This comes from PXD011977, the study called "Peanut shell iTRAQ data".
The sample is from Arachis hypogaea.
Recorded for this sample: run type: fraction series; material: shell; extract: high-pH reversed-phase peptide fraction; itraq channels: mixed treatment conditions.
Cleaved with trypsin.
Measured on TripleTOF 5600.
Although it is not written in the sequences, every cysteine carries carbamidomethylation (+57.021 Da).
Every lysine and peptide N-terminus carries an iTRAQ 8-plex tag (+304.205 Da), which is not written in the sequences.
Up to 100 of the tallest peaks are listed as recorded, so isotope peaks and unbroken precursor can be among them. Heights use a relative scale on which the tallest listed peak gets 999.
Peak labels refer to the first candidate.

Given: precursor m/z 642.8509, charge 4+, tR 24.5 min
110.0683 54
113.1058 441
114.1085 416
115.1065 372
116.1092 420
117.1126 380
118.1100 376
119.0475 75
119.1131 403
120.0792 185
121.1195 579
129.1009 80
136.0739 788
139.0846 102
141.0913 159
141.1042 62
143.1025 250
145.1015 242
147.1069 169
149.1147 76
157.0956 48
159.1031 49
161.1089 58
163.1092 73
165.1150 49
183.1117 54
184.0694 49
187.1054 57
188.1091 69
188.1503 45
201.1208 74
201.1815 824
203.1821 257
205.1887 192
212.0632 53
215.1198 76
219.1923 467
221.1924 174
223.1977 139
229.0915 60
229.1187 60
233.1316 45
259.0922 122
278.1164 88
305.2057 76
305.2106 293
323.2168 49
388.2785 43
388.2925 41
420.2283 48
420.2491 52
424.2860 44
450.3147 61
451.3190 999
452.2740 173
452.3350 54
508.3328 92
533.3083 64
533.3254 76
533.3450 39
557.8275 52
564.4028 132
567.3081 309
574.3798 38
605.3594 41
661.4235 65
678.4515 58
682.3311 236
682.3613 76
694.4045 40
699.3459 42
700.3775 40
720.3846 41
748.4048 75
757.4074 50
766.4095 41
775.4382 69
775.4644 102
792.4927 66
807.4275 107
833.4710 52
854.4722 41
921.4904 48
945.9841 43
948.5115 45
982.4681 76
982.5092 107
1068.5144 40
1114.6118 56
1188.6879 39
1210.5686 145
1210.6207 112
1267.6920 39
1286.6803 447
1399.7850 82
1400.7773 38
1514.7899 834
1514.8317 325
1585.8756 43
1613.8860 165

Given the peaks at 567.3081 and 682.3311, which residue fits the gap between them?
With a residue mass of 115.0269, aspartate (D) matches the gap of 115.0230.

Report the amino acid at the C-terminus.
Lysine, written K.

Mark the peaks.
451.32 y1, 564.40 y2, 678.45 y3, 792.49 y4, 452.27 b1, 567.31 b2, 682.33 b3, 557.83 b4 2+, 1286.68 b6, 1399.79 b7, 700.38 b7 2+, 1514.79 b8, 1613.89 b9, 807.43 b9 2+, 945.98 b11 2+, 661.42 y3-NH3, 775.46 y4-NH3, 424.29 a1, 1585.88 a9, 605.36 int(DKG), 720.38 int(DDKG), 136.07 immonium Y, 305.21 tag ion, 113.11 tag reporter, 114.11 tag reporter, 115.11 tag reporter, 116.11 tag reporter, 117.11 tag reporter, 118.11 tag reporter, 119.11 tag reporter, 121.12 tag reporter, 1400.78 b7 isotope

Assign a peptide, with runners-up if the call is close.
FDDKGDLDVYNNLK
P(correct): 99%

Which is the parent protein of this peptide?
Secoisolariciresinol dehydrogenase (Ahy_A08g040601, A0A445BZQ3), residues 209 to 222; it is shared, with other genes numbering 1.